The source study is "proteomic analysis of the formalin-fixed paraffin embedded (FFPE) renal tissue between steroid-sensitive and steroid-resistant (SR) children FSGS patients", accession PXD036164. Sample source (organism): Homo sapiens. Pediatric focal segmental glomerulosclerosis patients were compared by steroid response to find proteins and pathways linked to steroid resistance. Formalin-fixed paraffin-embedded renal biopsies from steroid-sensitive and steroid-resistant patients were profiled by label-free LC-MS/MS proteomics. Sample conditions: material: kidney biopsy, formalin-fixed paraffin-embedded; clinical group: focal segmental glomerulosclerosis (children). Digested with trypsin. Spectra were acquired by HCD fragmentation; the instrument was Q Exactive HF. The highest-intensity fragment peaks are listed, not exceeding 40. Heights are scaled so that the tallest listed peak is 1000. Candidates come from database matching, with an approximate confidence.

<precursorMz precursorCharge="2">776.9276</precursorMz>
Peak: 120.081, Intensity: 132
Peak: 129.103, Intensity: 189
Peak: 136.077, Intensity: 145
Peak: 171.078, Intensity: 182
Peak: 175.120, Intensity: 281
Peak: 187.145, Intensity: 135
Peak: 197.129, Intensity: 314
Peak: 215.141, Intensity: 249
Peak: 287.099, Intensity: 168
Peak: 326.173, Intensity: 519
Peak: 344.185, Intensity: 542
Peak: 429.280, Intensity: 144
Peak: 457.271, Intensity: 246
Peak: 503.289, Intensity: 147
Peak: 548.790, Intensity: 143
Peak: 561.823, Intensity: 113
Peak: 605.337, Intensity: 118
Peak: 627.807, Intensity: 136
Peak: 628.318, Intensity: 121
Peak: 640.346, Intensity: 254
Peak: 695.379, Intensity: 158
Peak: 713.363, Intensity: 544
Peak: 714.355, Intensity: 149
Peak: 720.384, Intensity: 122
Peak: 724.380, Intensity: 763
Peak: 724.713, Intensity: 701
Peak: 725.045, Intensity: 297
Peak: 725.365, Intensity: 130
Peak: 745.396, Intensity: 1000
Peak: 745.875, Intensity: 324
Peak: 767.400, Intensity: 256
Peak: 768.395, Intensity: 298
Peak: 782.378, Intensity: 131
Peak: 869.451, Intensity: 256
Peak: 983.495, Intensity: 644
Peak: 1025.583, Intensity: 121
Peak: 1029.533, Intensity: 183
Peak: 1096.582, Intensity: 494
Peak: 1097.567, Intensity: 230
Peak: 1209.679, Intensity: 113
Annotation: 129.103 = y1-H2O; 187.145 = a2; 197.129 = b2-H2O; 215.141 = b2; 326.173 = b3-H2O; 344.185 = b3; 457.271 = b4; 503.289 = y4; 548.790 = y9^2+; 605.337 = y10^2+; 640.346 = y5; 720.384 = y12^2+; 768.395 = y6; 869.451 = y7; 983.495 = y8; 1096.582 = y9; 1209.679 = y10
Likeliest peptide: LTEIINTQHE(+14.02)NVK
ID confidence: highly likely, 85%
Could also be: something unlisted [less likely, 15%]
Molecular formula: C67H113N19O23 | Precursor mass error: +9.6 ppm | Bond coverage: 9 of 12 | Protein match: Glycerol-3-phosphate dehydrogenase [NAD(+)], cytoplasmic (GPD1, P21695) | Taxon: Homo sapiens | Residues whose order the peaks leave open: E10-K13